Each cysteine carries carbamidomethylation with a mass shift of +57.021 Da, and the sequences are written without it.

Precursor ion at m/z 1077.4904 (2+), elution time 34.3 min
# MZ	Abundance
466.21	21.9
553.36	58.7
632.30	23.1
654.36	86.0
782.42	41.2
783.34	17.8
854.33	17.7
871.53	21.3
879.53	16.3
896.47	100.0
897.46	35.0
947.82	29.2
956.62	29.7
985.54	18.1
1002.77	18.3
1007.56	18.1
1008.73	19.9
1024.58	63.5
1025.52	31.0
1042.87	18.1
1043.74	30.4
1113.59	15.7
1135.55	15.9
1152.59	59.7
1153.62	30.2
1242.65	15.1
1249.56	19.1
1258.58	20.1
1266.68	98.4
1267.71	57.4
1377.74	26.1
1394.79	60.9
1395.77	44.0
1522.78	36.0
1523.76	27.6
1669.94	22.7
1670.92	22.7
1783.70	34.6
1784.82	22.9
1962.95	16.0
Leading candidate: NQQNFQQNQQNQTSQYR
Probability correct: 0.99
Mods: none
Calculated mass: 2152.9635 Da
Share of listed intensity explained: 89%
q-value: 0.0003
Protein: Small ribosomal subunit protein bS6 (rpsF, Q600Z6)
Location: 137-153
Neutral mass: 2152.966 Da
Interpreted peaks: y3 = 466.21, y4 = 553.36, b5 = 632.30, y5 = 654.36, y6 = 782.42, y6 M+1 = 783.34, b7-NH3 = 871.53, y7-NH3 = 879.53, y7 = 896.47, y7 M+1 = 897.46, y15++ = 956.62, b8-NH3 = 985.54, y8-NH3 = 1007.56, y8 = 1024.58, y8 M+1 = 1025.52, b9-NH3 = 1113.59, y9-NH3 = 1135.55, y9 = 1152.59, y9 M+1 = 1153.62, y10-NH3 = 1249.56, b10 = 1258.58, y10 = 1266.68, y10 M+1 = 1267.71, y11-NH3 = 1377.74, y11 = 1394.79, y11 M+1 = 1395.77, y12 = 1522.78, y12 M+1 = 1523.76, y13 = 1669.94, y13 M+1 = 1670.92, y14 = 1783.70, y14 M+1 = 1784.82, b16-NH3 = 1962.95

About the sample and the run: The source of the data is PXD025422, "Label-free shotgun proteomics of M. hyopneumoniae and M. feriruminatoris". The study's record names Mesomycoplasma hyopneumoniae 232 and Mycoplasma feriruminatoris. Recorded for this sample: strain: 232; material: cells; medium: Hayflick medium without glucose with 0.5% sodium pyruvate; time: 48 h growth. The enzyme used for digestion was trypsin. The spectra come from LTQ Orbitrap Velos, and fragmentation was by CID. The fragment scans are low resolution (about ±0.5 m/z).